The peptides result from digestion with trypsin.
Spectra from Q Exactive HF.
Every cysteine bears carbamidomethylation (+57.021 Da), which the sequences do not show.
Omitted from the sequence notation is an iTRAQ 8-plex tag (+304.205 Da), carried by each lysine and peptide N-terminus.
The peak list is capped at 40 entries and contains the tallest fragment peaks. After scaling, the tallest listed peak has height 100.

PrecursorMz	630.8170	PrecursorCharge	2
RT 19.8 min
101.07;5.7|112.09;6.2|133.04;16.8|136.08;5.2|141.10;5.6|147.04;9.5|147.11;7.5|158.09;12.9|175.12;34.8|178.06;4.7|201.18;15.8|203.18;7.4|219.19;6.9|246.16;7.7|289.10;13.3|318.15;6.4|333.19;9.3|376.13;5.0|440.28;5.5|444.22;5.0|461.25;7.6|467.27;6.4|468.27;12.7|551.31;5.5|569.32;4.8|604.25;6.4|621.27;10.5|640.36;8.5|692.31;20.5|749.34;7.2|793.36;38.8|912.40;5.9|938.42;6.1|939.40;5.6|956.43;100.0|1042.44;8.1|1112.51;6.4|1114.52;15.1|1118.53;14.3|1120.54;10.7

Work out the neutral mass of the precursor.
Computed: 1259.619 Da. Method: (m/z − 1.00728) × 2.

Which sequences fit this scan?
YTACQSAR (near certain, 99%)

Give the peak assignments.
imm. Q 101.07
imm. R-NH3 112.09
imm. C(cam) 133.04
imm. Y 136.08
y1-NH3 158.09
y1 175.12
y2 246.16
y3 333.19
CQS internal 376.13
a1 440.28
y4-NH3 444.22
y4 461.25
b1 468.27
b2-H2O 551.31
b2 569.32
y5-NH3 604.25
y5 621.27
b3 640.36
y6 692.31
y7 793.36

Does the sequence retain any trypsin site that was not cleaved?
Missed sites: 0.

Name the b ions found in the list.
b1, b2 and b3.

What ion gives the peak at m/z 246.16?
m/z 246.16 corresponds to y2, i.e. the last 2 residues (AR), charge 1+.